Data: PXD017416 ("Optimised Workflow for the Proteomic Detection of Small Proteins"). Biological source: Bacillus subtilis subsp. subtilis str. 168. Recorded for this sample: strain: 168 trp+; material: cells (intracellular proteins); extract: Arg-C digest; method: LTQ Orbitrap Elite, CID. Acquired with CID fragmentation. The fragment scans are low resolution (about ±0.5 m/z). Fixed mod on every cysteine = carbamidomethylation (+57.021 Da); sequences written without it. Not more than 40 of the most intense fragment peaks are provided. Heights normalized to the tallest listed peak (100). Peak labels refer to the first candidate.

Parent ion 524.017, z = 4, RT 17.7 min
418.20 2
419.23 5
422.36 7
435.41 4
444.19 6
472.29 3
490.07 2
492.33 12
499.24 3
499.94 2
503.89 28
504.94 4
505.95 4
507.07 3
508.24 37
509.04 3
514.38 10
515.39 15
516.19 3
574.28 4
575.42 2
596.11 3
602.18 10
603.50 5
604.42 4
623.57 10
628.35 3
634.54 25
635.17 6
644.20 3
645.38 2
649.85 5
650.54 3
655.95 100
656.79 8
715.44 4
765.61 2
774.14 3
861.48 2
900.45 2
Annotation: 623.57 = y16 3+ | 655.95 = y17 3+
Best match: KPGMSRDDLVSTNEKIM(+15.99)R (0.50); KPGM(+15.99)SRDDLVSTNEKIMR (0.35)
Too few site-determining ions to place the modification firmly.
Source protein: Malate dehydrogenase (mdh, P49814)